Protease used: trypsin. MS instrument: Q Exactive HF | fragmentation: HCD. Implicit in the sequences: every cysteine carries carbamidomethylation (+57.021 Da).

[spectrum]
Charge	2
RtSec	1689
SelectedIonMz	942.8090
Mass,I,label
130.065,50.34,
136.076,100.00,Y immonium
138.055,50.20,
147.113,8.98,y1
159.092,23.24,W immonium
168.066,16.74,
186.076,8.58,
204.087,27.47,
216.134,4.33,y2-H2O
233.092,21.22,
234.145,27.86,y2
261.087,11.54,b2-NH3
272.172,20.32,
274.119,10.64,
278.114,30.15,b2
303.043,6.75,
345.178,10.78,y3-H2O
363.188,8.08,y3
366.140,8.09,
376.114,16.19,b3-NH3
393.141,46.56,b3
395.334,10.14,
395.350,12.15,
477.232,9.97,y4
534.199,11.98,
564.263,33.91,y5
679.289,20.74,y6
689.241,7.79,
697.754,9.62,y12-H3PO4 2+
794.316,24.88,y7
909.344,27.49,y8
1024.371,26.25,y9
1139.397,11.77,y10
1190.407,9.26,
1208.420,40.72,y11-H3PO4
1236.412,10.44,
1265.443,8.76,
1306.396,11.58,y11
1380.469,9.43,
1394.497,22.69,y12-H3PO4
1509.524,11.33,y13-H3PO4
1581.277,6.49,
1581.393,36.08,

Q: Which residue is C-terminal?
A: Lysine, i.e. K.

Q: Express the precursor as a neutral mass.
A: The neutral mass is 1883.603 Da, from (m/z − 1.00728) × 2.

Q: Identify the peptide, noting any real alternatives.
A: YNDWS[+79.9663]DDDDDSNESK 0.99

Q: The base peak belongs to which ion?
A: m/z 136.076 represents Y immonium, namely the immonium ion of tyrosine.

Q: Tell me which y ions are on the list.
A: y1, y2, y3, y4, y5, y6, y7, y8, y9, y10 and y11.

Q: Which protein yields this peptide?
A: Armadillo repeat-containing X-linked protein 3 (ARMCX3, Q9UH62), residues 57 to 71.

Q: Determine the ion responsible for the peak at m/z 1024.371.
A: The annotation at m/z 1024.371 is y9, which stands for the last 9 residues (DDDDSNESK), charge 1+.